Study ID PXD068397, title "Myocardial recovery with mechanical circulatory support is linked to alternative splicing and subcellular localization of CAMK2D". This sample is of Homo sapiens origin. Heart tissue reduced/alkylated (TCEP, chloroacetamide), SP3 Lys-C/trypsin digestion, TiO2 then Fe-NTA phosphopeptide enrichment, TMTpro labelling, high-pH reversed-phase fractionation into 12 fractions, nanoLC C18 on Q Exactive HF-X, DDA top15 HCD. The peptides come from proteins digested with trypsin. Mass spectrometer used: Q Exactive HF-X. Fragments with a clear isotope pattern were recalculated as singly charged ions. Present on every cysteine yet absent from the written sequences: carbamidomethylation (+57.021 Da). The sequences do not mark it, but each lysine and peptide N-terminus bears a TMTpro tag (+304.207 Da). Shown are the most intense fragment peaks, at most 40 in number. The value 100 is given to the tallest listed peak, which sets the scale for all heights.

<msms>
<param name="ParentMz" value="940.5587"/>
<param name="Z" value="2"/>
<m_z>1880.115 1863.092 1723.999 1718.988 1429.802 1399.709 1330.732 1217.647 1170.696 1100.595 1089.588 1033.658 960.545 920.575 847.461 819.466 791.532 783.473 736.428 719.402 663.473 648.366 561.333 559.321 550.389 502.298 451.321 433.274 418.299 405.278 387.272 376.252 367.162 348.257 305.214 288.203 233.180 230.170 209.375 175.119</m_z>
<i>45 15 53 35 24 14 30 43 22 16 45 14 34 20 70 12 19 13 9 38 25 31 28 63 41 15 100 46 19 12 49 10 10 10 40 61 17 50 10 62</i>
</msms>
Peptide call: QQSAQLEQLVK
How sure: very strong
PTMs: only the fixed ones
Elemental formula: C70[13C]14H144N18[15N]4O25
Calculated mass: 1879.1024 Da
Bonds covered: 10 of 10
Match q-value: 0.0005
Source protein: FYVE and coiled-coil domain-containing protein 1 (FYCO1, Q9BQS8)
Residues: 423-433
Species: Homo sapiens
Neutral mass: 1879.103 Da
Interpreted peaks:
| m/z | ion |
|---|---|
| 451.321 | y1 |
| 847.461 | b5 |
| 433.274 | b1 |
| 1880.115 | parent |
| 1089.588 | b7 |
| 1217.647 | b8 |
| 550.389 | y2 |
| 305.214 | tag ion |
| 719.402 | b4 |
| 960.545 | b6 |
| 648.366 | b3 |
| 1330.732 | b9 |
| 561.333 | b2 |
| 663.473 | y3 |
| 1429.802 | b10 |
| 920.575 | y5 |
| 791.532 | y4 |
| 1033.658 | y6 |
| 405.278 | a1 |
| 819.466 | a5 |